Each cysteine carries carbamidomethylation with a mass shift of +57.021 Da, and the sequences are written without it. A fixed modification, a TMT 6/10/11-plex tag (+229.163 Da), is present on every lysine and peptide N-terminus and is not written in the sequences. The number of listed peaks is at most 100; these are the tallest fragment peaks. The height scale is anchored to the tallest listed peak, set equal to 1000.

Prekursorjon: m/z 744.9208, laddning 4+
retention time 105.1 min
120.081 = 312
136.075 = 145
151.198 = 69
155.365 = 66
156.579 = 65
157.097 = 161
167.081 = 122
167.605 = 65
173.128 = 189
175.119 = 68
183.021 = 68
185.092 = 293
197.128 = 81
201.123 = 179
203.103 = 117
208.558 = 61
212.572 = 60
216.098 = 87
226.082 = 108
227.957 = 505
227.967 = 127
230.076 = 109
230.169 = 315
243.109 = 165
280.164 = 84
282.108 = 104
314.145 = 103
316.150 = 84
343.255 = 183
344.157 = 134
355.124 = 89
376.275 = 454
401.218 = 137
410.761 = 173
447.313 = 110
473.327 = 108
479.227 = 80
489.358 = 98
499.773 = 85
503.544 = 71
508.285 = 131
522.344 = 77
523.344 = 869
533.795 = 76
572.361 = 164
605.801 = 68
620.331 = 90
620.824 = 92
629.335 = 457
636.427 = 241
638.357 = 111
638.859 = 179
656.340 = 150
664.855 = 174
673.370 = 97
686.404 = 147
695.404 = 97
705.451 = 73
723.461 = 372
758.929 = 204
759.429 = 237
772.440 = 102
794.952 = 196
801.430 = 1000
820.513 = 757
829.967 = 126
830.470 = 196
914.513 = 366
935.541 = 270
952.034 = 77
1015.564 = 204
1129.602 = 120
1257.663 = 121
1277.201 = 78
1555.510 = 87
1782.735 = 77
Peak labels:
- 376.275: y1
- 523.344: y2
- 636.427: y3
- 723.461: y4
- 820.513: y5
- 410.761: y5++
- 935.541: y6
- 343.255: b1
- 572.361: b3
- 686.404: b4
- 801.430: b5
- 914.513: b6
- 1015.564: b7
- 1129.602: b8
- 1257.663: b9
- 705.451: y4-H2O
- 157.097: internal-PS-CO
- 167.081: internal-PS-H2O
- 173.128: internal-SL-CO
- 185.092: internal-PS
- 201.123: internal-SL
- 203.103: internal-TT
- 216.098: internal-TN
- 230.076: internal-ND
- 243.109: internal-QN
- 314.145: internal-NQA
- 316.150: internal-TVD
- 344.157: internal-TQN
- 120.081: imm(F)
- 230.169: whole tag
Putative IDs:
1. ITQNDITNQAVSLITTVDPSIFK, probability 99%
Chemical formula: C127[13C]8H224N30[15N]2O42 | Theoretical neutral mass: 2975.6585 Da | Precursor error: -1.5 ppm | Explained intensity: 58% | Protein match: Nuclear pore complex protein Nup154 (Nup154, Q9V463) | Residues: 296-318 | Organism: Drosophila melanogaster

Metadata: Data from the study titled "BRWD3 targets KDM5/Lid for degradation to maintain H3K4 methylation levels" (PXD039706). Sample: Drosophila melanogaster. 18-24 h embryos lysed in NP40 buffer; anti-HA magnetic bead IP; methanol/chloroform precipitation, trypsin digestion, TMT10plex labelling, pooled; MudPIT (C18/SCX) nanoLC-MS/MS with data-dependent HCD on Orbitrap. Conditions of this sample: material: embryos; time: 18-24 h after egg laying; extract: anti-HA immunoprecipitation; mixed conditions: BRWD3-HA IP and Oregon-R control IP, 3 replicates each. Proteins were proteolysed with trypsin. Instrument: Orbitrap Fusion, HCD.